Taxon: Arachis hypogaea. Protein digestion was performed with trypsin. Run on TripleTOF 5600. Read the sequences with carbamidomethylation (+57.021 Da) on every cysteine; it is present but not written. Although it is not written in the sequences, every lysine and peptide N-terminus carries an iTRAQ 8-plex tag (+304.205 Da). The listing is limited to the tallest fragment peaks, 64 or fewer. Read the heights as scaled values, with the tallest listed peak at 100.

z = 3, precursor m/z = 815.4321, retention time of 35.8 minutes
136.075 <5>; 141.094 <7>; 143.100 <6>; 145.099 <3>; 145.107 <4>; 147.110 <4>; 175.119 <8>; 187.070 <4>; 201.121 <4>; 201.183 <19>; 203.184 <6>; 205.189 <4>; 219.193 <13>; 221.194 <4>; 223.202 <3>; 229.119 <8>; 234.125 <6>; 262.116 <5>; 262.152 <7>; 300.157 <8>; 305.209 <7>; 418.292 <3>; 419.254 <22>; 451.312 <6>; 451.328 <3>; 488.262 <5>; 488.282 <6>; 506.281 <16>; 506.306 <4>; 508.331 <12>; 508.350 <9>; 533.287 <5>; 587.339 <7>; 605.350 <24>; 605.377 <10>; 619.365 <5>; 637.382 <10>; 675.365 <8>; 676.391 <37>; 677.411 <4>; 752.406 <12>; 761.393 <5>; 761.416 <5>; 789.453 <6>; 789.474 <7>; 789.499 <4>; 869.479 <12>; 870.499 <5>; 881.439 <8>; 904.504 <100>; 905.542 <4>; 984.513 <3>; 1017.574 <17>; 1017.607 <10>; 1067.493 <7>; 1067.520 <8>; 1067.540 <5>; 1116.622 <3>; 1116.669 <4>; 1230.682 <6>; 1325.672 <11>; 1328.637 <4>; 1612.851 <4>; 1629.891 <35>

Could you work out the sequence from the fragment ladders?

Since the precursor at m/z 815.4321 has charge 3+, its neutral mass is 2443.274 Da.

The y ladder begins at 19.018 (water plus a proton) and is read from the C-terminus:
y1 451.312: +432.294 = K(+304.21)
y2 508.331: +57.019 = G
y3 637.382: +129.051 = E
y4 752.406: +115.024 = D
y5 881.439: +129.033 = E
y? 1067.520: +186.081 = possibly W, or A + D, or E + G, or S + V (order not shown)
y? 1328.637: +261.117 = possibly F + N (order not shown)
The gap from the last y ion to the whole peptide (MH+) is 1115.64, which corresponds to an unassigned stretch

In the b series, reading runs from the N-terminus and begins at a proton (1.007):
b1 419.254: +418.247 = N with the terminal +304.21
b2 506.281: +87.027 = S
b3 605.350: +99.069 = V
b4 676.391: +71.041 = A
b5 789.474: +113.083 = L/I
b6 904.504: +115.030 = D
b7 1017.574: +113.070 = L/I
b9 1230.682: +213.108 = possibly G + R, or N + V (order not shown)

From b 1017.574, y 1328.637 and the neutral mass: 99.08 = V
From b 1230.682, y 1328.637 and the neutral mass: 114.03 = N
From b 1230.682, y 1067.520 and the neutral mass: 147.09 = F

Partial sequence: NSVALDLVNF[186.081]EDEGK. L stands for leucine or isoleucine, which have the same mass.

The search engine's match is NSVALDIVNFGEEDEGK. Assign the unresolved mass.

GE accounts for the 186.081 gap (calc. 186.064).
The whole peptide comes to 2443.269 Da, against 2443.274 measured.

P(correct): 99%
Fragment assignments: 904.504 [b6]; 676.391 [b4]; 605.350 [b3]; 419.254 [b1]; 1017.574 [b7]; 506.281 [b2]; 508.331 [y2]; 752.406 [y4]; 637.382 [y3]; 881.439 [y5]; 1067.520 [y7]; 229.119 [internal LD]; 305.209 [cleaved tag]; 789.474 [b5]; 587.339 [b3-H2O]; 234.125 [internal NF-CO]; 488.282 [b2-H2O]; 451.312 [y1]; 1230.682 [b9]; 262.116 [internal NF]; 619.365 [y3-H2O]; 201.121 [internal LD-CO]; 1116.669 [b8]; 1328.637 [y9]; 187.070 [internal GE]